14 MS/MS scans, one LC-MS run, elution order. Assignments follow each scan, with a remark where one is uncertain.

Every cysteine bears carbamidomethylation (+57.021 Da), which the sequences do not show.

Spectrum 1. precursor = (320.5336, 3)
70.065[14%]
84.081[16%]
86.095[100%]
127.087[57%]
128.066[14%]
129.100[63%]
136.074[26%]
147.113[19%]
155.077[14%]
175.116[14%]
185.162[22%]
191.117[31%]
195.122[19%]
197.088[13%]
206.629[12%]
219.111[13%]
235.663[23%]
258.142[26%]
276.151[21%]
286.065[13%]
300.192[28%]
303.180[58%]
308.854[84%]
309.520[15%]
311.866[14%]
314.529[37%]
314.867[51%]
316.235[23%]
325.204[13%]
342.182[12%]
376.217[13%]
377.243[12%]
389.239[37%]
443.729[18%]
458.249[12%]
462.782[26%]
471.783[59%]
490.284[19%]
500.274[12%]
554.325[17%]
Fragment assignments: y1 +K (147.113), y2 +E (276.151), y3 +I (389.239), y3(2+) (195.122), y4 +T (490.284), y1-18 (129.100), y2-18 (258.142), b5-17 (554.325), parent-18(3+) (314.529), Imm-K-17 (84.081), Imm-L/I (86.095)
Peptide: KIGK[+43.0058]TIEK [possible] / K[+43.0058]IGKTIEK [unlikely] / KIGK[+43.0058]TLEK [unlikely]
Measured neutral mass: 958.579 Da

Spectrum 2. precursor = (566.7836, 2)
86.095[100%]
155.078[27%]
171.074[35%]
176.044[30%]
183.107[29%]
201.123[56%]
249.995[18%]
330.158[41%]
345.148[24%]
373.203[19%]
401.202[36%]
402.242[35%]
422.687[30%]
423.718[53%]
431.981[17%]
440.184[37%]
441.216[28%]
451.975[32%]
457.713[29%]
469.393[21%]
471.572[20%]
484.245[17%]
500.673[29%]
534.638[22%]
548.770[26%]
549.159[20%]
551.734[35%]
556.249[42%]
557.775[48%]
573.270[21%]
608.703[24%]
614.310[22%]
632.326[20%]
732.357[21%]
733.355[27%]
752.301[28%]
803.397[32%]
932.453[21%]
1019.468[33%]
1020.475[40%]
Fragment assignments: y4 (402.242), y7 +TNN[+0.9840] (732.357), y8 +A (803.397), y9 +E (932.453), y10 +S (1019.468), b2 +IS (201.123), b4 +EA (401.202), y9-18(2+) (457.713), b5-18 (484.245), parent-18(2+) (557.775), Imm-L/I (86.095), y10 isotope (1020.475)
Peptide: ISEATNN[+0.9840]GGLR [probable]
Mods: deamidation on N7
Monoisotopic mass: 1131.5520 Da
Explained intensity: 38%
Backbone bonds with an ion: 5 of 10
From protein: argininosuccinate synthase (L484_002180, W9S1K2)
Residues: 514-524
Measured neutral mass: 1131.553 Da

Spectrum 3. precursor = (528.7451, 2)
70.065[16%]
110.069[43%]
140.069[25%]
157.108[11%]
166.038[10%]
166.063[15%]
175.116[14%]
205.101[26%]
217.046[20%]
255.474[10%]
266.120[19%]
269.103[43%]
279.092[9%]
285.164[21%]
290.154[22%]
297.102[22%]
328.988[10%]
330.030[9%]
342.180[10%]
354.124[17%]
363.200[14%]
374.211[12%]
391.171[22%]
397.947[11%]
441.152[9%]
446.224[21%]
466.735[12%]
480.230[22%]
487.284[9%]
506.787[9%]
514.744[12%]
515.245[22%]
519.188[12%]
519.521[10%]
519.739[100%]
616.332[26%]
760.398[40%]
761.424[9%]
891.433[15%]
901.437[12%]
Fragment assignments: y1 +R (175.116), y3 +AQ (374.211), y5 +EL (616.332), y7 +GS (760.398), y8 +M (891.433), y8(2+) (446.224), b1 +[+27.9949]-H (166.063), b2 +M (297.102), b3 +G (354.124), b4 +S (441.152), y1-18 (157.108), y2-18 (285.164), b2-18 (279.092), a2 (269.103), parent-18(2+) (519.739), Imm-H (110.069)
Peptide: [+27.9949]-HMGSELAQR [probable]
Mods: formylation on the N-terminus
Monoisotopic mass: 1055.4818 Da
Explained intensity: 54%
Backbone bonds with an ion: 6 of 8
From protein: mitochondrial processing peptidase (L484_021009, W9QID6)
Residues: 377-385
Measured neutral mass: 1055.476 Da

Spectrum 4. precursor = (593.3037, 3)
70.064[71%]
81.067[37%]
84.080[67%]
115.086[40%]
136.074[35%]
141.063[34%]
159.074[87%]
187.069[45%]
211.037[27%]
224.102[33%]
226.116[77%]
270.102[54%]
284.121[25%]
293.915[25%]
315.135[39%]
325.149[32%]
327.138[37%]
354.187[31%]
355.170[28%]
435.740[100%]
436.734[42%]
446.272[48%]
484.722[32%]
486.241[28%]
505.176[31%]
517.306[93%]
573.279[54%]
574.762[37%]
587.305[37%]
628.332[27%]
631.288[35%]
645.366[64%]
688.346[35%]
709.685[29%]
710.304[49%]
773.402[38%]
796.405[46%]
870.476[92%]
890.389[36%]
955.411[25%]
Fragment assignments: y4 (446.272), y5 +A (517.306), y6 +Q (645.366), y8 +PQ (870.476), y8(2+) (435.740), y15(2+) (796.405), b2 +AD (187.069), b4 +AG (315.135), b12(2+) (631.288), y6-17 (628.332), y12-17(2+) (688.346), b9-18 (890.389), a2 (159.074), parent-18(3+) (587.305), int. PQ (226.116), Imm-P (70.064), Imm-Y (136.074)
Peptide: ADAGASK[+43.0058]TYPQQAGTIR [unlikely]
Measured neutral mass: 1776.889 Da

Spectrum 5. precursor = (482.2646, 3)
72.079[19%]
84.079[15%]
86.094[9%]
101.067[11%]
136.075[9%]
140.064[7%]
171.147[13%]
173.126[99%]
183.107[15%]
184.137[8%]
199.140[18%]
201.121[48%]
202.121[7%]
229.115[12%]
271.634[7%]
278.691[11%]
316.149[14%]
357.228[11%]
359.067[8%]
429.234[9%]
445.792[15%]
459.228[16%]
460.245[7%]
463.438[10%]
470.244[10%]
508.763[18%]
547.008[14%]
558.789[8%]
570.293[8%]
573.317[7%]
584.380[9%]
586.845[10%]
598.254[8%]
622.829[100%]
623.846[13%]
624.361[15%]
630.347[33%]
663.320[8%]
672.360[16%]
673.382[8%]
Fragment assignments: none made
Peptide: no confident match
Measured neutral mass: 1443.772 Da

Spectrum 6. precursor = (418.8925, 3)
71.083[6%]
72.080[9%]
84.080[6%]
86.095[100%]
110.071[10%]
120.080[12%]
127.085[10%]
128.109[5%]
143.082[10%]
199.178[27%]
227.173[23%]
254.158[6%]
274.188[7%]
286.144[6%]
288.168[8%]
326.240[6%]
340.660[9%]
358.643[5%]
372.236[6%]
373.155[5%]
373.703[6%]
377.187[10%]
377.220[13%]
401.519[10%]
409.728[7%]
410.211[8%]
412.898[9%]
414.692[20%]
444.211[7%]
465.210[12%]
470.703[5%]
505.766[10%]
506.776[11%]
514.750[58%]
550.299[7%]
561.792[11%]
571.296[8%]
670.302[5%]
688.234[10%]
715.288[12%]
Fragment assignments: y6 (715.288), y7(2+) +L (414.692), y8(2+) +T (465.210), y9(2+) +V (514.750), y10(2+) +L (571.296), b2 +LL (227.173), b3 +V (326.240), a2 (199.178), Imm-V (72.080), Imm-L/I (86.095), Imm-H (110.071)
Peptide: LLVTLGEHGCR [confident]
Mods: only the fixed ones
Monoisotopic mass: 1253.6550 Da
Explained intensity: 55%
Backbone bonds with an ion: 5 of 10
Measured neutral mass: 1253.656 Da

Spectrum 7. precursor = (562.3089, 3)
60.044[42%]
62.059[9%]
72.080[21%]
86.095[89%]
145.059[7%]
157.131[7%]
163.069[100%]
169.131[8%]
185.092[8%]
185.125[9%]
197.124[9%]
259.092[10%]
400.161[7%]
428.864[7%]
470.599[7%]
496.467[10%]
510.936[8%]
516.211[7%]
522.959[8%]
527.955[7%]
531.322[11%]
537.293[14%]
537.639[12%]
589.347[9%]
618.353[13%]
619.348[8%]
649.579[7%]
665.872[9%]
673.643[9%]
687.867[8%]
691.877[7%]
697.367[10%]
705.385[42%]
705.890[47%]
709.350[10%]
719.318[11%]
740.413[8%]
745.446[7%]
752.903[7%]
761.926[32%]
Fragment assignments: y2 +SG (163.069), b2 +EE (259.092), b12(2+) (705.385), b13(2+) +I (761.926), y2-18 (145.059), Imm-S (60.044), Imm-V (72.080), Imm-L/I (86.095), b12(2+) isotope (705.890)
Peptide: EEVK[+43.0058]KPDVKAIEISG [unlikely] / EEVKKPDVK[+43.0058]AIEISG [unlikely] / EEVKK[+43.0058]PDVKAIEISG [unlikely]
The site of the modification is ambiguous.
Measured neutral mass: 1683.905 Da

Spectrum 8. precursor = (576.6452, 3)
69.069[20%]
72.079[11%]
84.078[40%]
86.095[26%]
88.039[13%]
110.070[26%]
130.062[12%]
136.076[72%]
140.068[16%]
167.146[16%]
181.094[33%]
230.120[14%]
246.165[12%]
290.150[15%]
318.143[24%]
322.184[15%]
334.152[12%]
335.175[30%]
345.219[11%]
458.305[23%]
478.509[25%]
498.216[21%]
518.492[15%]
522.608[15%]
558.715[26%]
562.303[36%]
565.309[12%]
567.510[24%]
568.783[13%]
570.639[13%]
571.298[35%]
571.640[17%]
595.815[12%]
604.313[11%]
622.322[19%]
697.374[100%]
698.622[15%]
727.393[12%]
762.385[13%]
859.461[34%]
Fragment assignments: y3 +LGR (345.219), y4 +I (458.305), y8 (859.461), y14(2+) (697.374), b2 +YK[+43.0058] (335.175), b11(2+) (571.298), b2-17 (318.143), parent-18(3+) (570.639), int. IAH (322.184), Imm-V (72.079), Imm-L/I (86.095), Imm-H (110.070), Imm-Y (136.076)
Peptide: YK[+43.0058]GIAHGVGQSEILGR [unlikely]
Measured neutral mass: 1726.914 Da

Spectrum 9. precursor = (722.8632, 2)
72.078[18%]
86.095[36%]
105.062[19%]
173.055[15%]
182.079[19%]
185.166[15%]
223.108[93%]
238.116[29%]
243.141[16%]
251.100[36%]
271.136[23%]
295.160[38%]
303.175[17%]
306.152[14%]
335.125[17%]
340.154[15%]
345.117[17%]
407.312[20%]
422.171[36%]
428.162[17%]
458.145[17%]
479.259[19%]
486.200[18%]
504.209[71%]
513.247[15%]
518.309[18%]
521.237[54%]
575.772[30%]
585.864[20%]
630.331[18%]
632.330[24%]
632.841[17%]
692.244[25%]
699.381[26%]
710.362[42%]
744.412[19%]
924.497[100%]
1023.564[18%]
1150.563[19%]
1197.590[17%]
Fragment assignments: y1 +Y (182.079), y2 +L (295.160), y6 (699.381), y8 +PQ (924.497), y9 +V (1023.564), b2 +SY (251.100), b4 +GN (422.171), b5 +V (521.237), b11 (1150.563), b12(2+) +L (632.330), b5-17 (504.209), a2 (223.108), int. PHAVL (518.309), Imm-V (72.078), Imm-L/I (86.095)
Peptide: SYGNVPQPHAVLY [confident]
Mods: none
Monoisotopic mass: 1443.7147 Da
Explained intensity: 55%
Backbone bonds with an ion: 6 of 12
Measured neutral mass: 1443.712 Da

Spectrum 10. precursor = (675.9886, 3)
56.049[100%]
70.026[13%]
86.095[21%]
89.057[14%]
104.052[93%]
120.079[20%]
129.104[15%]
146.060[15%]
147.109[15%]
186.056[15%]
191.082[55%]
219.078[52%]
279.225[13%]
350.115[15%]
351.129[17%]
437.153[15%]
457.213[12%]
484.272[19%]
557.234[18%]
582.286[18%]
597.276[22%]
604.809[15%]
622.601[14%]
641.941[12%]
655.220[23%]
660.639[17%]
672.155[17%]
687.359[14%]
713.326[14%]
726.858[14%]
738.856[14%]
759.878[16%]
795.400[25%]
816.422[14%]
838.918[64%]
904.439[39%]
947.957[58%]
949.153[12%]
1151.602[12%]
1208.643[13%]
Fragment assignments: none made
Peptide: no reliable match
Measured neutral mass: 2024.944 Da

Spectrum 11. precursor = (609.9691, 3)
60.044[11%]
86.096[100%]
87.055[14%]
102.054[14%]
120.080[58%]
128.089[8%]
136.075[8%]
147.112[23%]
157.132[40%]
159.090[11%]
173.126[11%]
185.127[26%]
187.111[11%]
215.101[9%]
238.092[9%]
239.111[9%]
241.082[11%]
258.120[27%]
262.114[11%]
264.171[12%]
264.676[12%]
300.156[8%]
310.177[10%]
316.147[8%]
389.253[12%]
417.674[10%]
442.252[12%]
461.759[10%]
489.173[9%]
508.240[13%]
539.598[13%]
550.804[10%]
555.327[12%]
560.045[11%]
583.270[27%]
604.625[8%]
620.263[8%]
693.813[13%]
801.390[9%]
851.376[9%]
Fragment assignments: y1 +K (147.112), y2 +Y (310.177), y5 +SDA (583.270), y8(2+) +FNK[+43.0058] (508.240), b2 +LA (185.127), b4 +AW (442.252), b5 +L (555.327), y7-17 (851.376), a2 (157.132), int. AW (258.120), Imm-S (60.044), Imm-L/I (86.096), Imm-N (87.055), Imm-E (102.054), Imm-F (120.080), Imm-Y (136.075), Imm-W (159.090)
Peptide: LAAWLEEFNK[+43.0058]SDAYK [probable]
Mods: carbamylation on K10
Monoisotopic mass: 1826.8839 Da
Explained intensity: 64%
Backbone bonds with an ion: 7 of 14
From protein: glutathione transferase (L484_005714, W9QWL1)
Residues: 214-228
Measured neutral mass: 1826.885 Da

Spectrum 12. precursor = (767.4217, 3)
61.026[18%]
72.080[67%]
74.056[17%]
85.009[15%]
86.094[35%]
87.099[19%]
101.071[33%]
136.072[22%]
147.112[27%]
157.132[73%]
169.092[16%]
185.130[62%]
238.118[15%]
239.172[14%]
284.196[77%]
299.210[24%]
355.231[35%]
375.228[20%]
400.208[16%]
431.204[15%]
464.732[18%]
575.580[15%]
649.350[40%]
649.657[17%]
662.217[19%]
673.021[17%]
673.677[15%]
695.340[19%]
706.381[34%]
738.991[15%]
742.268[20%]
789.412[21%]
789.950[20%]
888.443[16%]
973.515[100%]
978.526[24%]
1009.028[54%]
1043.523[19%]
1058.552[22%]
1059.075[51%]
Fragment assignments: y1 +K (147.112), y3 +VE (375.228), y15(2+) (789.412), y19(2+) (973.515), y20(2+) +A (1009.028), y20(3+) (673.021), y21(2+) +V (1058.552), b2 +AL (185.130), b3 +V (284.196), b4 +A (355.231), a2 (157.132), Imm-V (72.080), Imm-L/I (86.094), Imm-Q (101.071)
Peptide: ALVAPASLIAQNAGIEGEVVVEK + a sodium ion in place of a proton (+21.982 Da) (site open) [possible]
Measured neutral mass: 2299.243 Da

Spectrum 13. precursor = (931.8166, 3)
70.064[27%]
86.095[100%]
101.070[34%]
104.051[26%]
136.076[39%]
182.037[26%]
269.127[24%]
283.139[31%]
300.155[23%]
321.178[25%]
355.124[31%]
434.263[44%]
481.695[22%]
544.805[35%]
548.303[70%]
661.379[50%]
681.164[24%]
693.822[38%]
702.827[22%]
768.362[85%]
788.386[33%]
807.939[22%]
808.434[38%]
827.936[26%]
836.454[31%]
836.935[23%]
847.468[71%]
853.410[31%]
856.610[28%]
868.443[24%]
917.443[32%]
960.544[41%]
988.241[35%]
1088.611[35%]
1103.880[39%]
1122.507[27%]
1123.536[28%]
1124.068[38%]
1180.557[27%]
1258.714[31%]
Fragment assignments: y3 +SSK (321.178), y4 +L (434.263), y5 +N (548.303), y6 +I (661.379), y7 +W (847.468), y8 +L (960.544), y9 +Q (1088.611), y9(2+) (544.805), y11 +GL (1258.714), b15(2+) (768.362), b17(2+) +GL (853.410), b18(2+) +Q (917.443), int. GPQ (283.139), Imm-P (70.064), Imm-L/I (86.095), Imm-Q (101.070), Imm-M (104.051)
Peptide: GIIHSE[+14.0157]M[+15.9949]PAGEGPQTGLQLWINLSSK [unlikely] / GIIHSEM[+15.9949]PAGE[+14.0157]GPQTGLQLWINLSSK [unlikely]
The site of the modification is ambiguous.
Measured neutral mass: 2792.428 Da

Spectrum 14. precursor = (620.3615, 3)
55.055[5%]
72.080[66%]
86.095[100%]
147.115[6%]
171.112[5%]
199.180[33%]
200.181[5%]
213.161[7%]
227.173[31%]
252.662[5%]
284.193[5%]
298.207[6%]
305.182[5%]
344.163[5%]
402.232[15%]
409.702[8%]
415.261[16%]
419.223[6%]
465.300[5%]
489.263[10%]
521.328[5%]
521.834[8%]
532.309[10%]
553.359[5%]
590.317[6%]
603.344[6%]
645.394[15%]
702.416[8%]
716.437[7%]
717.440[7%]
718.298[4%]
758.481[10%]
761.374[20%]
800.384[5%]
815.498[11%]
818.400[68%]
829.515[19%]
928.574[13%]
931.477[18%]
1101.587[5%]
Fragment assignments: none made
Peptide: none found
Measured neutral mass: 1858.063 Da

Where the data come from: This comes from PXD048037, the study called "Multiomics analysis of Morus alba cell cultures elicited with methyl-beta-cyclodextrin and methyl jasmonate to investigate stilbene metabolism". Sampled organism(s): Morus alba. Recorded for this sample: material: suspension culture cells; extract: total protein, phenol extraction, tryptic digest. The peptides come from proteins digested with trypsin. Mass spectrometer: 6550 iFunnel Q-TOF LC/MS. Fragmentation method: CID.